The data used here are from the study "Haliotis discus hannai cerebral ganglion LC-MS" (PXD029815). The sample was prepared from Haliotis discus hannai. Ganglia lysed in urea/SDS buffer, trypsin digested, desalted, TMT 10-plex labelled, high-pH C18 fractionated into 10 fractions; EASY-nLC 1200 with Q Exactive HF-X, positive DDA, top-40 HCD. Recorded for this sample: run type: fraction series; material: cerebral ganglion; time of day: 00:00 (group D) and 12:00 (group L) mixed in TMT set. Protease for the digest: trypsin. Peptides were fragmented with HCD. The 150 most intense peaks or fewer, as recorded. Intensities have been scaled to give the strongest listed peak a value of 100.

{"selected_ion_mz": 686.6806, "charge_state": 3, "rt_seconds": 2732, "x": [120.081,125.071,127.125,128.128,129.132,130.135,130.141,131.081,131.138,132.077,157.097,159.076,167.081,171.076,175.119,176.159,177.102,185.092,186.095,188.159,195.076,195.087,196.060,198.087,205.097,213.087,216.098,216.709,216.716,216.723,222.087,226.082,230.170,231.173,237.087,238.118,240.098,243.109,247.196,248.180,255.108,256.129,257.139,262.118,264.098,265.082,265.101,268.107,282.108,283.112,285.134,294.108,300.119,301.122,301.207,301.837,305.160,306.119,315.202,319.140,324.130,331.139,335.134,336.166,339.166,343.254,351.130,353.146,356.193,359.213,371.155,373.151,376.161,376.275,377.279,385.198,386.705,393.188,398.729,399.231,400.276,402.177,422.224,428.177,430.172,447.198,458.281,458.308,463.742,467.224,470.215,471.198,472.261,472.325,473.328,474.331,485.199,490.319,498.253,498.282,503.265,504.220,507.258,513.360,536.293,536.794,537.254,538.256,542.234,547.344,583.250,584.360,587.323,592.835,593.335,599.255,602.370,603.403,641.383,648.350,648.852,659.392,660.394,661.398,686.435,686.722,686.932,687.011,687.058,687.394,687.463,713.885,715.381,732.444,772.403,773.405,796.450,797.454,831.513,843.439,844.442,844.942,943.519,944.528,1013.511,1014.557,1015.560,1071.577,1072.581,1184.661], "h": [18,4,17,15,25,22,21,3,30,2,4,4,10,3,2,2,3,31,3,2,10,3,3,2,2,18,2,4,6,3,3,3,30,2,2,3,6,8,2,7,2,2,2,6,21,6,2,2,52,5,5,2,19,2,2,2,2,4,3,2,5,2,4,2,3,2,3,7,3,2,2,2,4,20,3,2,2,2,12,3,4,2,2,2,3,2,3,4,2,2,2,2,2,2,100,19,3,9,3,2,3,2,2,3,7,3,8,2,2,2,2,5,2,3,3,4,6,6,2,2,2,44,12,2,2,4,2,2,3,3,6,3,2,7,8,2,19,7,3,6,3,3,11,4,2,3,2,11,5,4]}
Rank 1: DPSAGGFNQLGAFHGEPK[+229.1629]
Assignment confidence: 0.99
Could also be: -
Theoretical neutral mass: 2057.0169 Da | Precursor mass error: +1.5 ppm | Backbone bonds with an ion: 15 of 17 | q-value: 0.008 | Neutral mass: 2057.020 Da | Order taken from the database: D1-P2, N8-Q9
Peak identities: F immonium = 120.081, reporter ion = 127.125, reporter ion = 128.128, reporter ion = 129.132, reporter ion = 130.135, reporter ion = 130.141, SA-CO internal = 131.081, reporter ion = 131.138, SA internal = 159.076, GF-CO internal = 177.102, a2 = 185.092, a2 13C = 186.095, b2-H2O = 195.076, HG internal = 195.087, SAG-H2O internal = 198.087, GF internal = 205.097, b2 = 213.087, SAG internal = 216.098, whole tag = 230.170, whole tag 13C = 231.173, PSA-H2O internal = 238.118, NQ internal = 243.109, PSA internal = 256.129, FH-CO internal = 257.139, FN internal = 262.118, b3-H2O = 282.108, b3-H2O 13C = 283.112, FH internal = 285.134, b3 = 300.119, b3 13C = 301.122, HGE-H2O internal = 306.119, GFN internal = 319.140, HGE internal = 324.130, b4-H2O = 353.146, NQL internal = 356.193, b4 = 371.155, GGFN internal = 376.161, y1 = 376.275, y1 13C = 377.279, y5++ = 398.729, y5++ 13C = 399.231, b5 = 428.177, GFNQ internal = 447.198, FHGE internal = 471.198, y6++ = 472.261, y2 = 473.328, y2 13C = 474.331, b6 = 485.199, y8++ = 536.293, y8++ 13C = 536.794, y3-H2O = 584.360, y9++ = 592.835, y9++ 13C = 593.335, y3 = 602.370, y4-H2O = 641.383, y10-NH3++ = 648.350, y10-NH3++ 13C = 648.852, y4 = 659.392, y4 13C = 660.394, y4 13C2 = 661.398, y11++ = 713.885, y5 = 796.450, y5 13C = 797.454, y6 = 943.519, y6 13C = 944.528, y7 = 1014.557, y7 13C = 1015.560, y8 = 1071.577, y8 13C = 1072.581, y9 = 1184.661